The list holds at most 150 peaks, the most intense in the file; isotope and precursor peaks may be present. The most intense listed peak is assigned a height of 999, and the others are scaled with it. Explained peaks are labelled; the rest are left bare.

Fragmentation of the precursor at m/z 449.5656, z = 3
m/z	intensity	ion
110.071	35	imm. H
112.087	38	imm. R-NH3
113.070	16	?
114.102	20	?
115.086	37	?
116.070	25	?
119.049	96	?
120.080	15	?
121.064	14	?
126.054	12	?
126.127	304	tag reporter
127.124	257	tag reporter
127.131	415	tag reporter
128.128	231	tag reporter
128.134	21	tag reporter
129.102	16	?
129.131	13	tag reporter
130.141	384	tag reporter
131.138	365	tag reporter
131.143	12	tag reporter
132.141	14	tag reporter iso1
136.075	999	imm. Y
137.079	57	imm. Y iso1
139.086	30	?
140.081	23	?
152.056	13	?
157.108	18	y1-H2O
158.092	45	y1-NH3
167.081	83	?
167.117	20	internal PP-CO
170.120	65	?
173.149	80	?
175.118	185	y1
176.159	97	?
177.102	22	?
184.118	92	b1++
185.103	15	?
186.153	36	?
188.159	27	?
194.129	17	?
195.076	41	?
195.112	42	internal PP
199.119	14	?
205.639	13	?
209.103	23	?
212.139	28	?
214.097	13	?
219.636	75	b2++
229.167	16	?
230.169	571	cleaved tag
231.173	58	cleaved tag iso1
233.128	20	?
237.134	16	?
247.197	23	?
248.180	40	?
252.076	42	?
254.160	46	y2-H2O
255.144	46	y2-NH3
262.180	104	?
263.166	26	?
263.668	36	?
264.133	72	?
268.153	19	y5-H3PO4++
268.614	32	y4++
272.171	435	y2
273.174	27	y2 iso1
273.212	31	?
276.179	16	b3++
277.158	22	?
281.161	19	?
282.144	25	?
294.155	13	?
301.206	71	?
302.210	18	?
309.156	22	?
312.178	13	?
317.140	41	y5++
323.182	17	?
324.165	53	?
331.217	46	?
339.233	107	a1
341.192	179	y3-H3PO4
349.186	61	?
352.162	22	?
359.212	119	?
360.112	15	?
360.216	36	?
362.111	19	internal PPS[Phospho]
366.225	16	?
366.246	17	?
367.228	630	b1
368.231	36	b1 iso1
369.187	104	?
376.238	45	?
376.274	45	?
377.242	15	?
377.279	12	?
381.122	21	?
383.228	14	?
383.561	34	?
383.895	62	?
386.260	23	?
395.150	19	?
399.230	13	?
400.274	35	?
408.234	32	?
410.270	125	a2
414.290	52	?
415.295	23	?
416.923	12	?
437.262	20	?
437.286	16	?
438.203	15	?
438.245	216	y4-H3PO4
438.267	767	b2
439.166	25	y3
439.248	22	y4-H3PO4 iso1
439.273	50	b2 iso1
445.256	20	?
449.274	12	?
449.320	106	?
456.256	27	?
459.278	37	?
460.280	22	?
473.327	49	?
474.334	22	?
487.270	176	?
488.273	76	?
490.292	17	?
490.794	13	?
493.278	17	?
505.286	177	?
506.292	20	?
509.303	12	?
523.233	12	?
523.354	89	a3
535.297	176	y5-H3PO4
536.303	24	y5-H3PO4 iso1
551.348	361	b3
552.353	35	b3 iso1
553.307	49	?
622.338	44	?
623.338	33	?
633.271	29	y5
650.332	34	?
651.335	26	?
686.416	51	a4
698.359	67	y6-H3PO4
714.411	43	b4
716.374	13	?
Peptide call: [TMT6plex]-HALYPPS[Phospho]PR
Confidence: almost certain
Modified residues: a TMT 6/10/11-plex tag on the N-terminus and phosphorylation on S7
Chemical formula: C56[13C]4H93N15[15N]O17P
Explained intensity: 69%
Backbone bonds with an ion: 8 of 8
Stretches of unproven order: none

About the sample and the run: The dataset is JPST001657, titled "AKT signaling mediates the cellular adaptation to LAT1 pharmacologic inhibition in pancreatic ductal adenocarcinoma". Sample origin: Homo sapiens. Protease used: trypsin. Source instrument: Q Exactive.